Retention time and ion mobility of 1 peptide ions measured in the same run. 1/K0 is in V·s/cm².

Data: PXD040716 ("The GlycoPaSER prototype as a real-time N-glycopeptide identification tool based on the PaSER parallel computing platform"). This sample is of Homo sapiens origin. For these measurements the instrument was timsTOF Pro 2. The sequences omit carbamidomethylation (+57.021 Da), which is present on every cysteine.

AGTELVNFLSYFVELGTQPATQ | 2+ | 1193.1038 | 17.8 min | 1.375